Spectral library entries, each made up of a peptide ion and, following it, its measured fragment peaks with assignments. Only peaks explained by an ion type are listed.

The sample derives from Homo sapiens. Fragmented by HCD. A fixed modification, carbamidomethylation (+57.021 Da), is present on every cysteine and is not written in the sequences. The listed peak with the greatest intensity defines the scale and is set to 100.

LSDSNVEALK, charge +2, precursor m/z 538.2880
129.104 39 y1-H2O
130.088 47 y1-NH3
147.114 46 y1
173.130 89 a2
175.073 4 int SD-CO
183.114 8 b2-H2O
201.088 4 int EA
201.125 43 b2
203.068 11 int SD
229.120 5 int VE
260.198 9 y2
298.142 10 b3-H2O
300.158 8 int VEA
331.235 40 y3
416.180 6 int DSNV
460.281 26 y4
559.352 21 y5
673.395 9 y6
760.423 61 y7
875.454 100 y8
962.489 92 y9
Reliability: high, 99%

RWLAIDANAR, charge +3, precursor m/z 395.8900
112.087 1 R-NH3 immonium
157.108 3 y1-H2O
158.092 4 y1-NH3
159.077 5 int DA-CO
175.119 11 y1
186.087 1 int AN
187.071 3 int DA
246.156 6 y2
264.159 1 b4 2+
301.116 1 int DAN
343.172 6 y3-NH3
360.199 16 y3
372.150 1 int DANA
428.277 12 a3
431.236 43 y4
456.271 32 b3
499.314 30 a4
527.309 100 b4
528.249 3 y5-H2O
529.238 4 y5-NH3
546.263 84 y5
612.396 9 a5
640.394 7 b5
659.346 13 y6
755.416 8 b6
Reliability: fairly high, 90%

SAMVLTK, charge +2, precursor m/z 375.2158
129.103 4 y1-H2O
130.087 3 y1-NH3
131.082 100 a2
147.113 9 y1
159.077 56 b2
175.091 3 int AM-CO
203.085 3 int AM
203.122 8 int MV-CO
215.140 1 int LT
230.151 5 y2-H2O
231.117 7 int MV
248.161 24 y2
290.118 8 b3
296.182 7 y5 2+
331.699 3 y6 2+
343.235 1 y3-H2O
344.200 3 int MVL
361.245 22 y3
366.211 3 p-H2O 2+
389.186 1 b4
445.248 3 int MVLT
460.315 28 y4
573.342 1 y5-H2O
591.355 63 y5
662.392 8 y6
Reliability: high, 99%

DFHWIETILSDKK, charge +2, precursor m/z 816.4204
110.072 39 H immonium
120.081 28 F immonium
129.103 54 y1-H2O
130.087 4 y1-NH3
147.113 20 y1
159.092 6 W immonium
173.129 4 int LS-CO
197.128 4 int TI-H2O
201.123 6 int LS
215.139 7 int TI
275.207 33 y2
285.135 10 int FH
324.146 8 int HW
382.149 26 b3-H2O
400.161 100 b3
477.265 9 y4
586.240 51 b4
590.348 8 y5
685.378 79 y11 2+
699.326 25 b5
758.914 9 y12 2+
804.485 7 y7
807.418 10 p-H2O 2+
807.920 26 p-NH3 2+
828.362 10 b6
933.528 39 y8
1046.615 48 y9
1232.690 77 y10
Reliability: high, 99%

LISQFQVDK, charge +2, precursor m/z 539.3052
120.082 5 F immonium
129.104 2 y1-H2O
130.087 2 y1-NH3
147.114 4 y1
199.182 79 a2
216.100 19 int SQ
227.177 16 b2
228.137 1 int QV
262.142 9 y2
276.137 10 int QF
314.209 1 b3
343.164 1 int QVD
361.210 11 y3
363.168 8 int SQF
375.204 4 int FQV
471.261 2 y4-H2O
472.246 5 y4-NH3
489.269 6 y4
491.228 10 int SQFQ
636.342 20 y5
746.388 1 y6-H2O
747.377 7 y6-NH3
764.393 6 y6
851.432 100 y7
964.514 8 y8
Reliability: high, 99%